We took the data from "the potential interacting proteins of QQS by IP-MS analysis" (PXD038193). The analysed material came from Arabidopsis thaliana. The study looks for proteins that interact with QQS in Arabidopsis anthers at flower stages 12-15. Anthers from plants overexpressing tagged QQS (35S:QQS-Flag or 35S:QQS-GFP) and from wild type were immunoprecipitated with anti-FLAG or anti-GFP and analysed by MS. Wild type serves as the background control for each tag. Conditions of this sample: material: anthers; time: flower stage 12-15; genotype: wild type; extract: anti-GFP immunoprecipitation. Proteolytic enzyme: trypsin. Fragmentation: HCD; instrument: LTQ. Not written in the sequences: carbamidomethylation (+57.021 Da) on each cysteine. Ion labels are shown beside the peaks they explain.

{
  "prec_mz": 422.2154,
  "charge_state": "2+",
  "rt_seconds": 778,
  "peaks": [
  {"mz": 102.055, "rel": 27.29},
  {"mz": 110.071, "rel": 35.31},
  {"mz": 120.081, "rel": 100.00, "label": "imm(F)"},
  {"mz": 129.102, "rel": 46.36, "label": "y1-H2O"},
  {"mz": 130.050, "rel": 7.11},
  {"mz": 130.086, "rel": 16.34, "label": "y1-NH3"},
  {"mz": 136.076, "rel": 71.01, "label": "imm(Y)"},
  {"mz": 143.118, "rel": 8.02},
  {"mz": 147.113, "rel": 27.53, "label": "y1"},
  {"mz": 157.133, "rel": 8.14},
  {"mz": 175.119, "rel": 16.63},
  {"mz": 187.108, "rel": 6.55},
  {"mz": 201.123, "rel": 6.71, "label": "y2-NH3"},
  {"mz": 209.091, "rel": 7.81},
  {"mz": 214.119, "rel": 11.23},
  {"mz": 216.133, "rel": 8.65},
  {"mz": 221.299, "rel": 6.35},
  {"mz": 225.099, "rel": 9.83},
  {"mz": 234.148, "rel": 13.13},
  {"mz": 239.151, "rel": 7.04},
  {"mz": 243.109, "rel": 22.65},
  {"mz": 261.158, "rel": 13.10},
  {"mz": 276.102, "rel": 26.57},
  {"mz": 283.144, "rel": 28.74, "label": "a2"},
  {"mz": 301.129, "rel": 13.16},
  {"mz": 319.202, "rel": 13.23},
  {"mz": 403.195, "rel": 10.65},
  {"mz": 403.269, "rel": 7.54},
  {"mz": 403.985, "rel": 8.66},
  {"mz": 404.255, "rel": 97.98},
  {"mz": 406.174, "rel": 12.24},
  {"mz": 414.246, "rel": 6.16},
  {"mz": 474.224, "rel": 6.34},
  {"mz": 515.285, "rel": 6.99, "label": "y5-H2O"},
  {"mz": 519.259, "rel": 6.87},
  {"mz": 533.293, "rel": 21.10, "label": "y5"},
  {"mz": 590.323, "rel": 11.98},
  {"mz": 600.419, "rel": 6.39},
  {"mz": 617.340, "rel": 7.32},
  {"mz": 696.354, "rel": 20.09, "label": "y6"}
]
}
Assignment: FYDSIAK, likely, 70%
Neutral mass: 842.416 Da